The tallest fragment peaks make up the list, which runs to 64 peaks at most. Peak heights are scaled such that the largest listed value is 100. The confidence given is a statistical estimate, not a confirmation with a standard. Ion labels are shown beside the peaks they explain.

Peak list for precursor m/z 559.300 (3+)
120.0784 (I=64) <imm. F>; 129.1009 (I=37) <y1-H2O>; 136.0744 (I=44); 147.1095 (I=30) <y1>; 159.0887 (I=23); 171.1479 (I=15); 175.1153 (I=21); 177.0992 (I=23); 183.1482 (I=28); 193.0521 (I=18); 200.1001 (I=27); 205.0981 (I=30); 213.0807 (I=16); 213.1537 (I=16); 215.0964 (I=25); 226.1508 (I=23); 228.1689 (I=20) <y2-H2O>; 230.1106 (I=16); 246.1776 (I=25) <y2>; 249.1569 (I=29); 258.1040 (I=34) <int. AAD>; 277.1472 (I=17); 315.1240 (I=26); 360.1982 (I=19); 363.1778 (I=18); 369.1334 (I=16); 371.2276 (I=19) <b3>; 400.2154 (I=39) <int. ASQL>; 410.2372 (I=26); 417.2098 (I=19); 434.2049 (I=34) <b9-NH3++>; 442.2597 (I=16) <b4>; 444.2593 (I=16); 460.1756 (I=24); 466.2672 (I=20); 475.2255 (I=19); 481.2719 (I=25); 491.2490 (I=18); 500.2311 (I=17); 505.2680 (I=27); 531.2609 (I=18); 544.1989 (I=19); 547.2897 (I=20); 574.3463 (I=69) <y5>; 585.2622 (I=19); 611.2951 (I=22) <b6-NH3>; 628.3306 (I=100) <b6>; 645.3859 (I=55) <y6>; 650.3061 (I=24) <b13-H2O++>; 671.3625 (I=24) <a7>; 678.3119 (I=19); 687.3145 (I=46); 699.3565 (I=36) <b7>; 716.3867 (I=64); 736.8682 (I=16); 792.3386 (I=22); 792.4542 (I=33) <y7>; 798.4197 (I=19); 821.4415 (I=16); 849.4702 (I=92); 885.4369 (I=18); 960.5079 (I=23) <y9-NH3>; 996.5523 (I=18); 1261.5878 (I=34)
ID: KLEAADANAFASQLVK
Posterior probability: 0.99
Calculated mass: 1674.8941 Da
Backbone bonds with an ion: 9 of 15
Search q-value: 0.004
Protein: Electron transfer flavoprotein subunit beta (DLM75_00265, A0A4R9L3Q6)
Neutral mass: 1674.878 Da
Residues whose order the peaks leave open: K1-E3, A5-D6, N8-A9, S12-L14

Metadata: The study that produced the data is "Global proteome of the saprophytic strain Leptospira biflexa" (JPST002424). Sample conditions: organism: Leptospira biflexa; strain: serovar Patoc strain Patoc 1 (Paris); fraction: gel section 5. Peptides were generated by digestion with trypsin. Acquired on Q Exactive.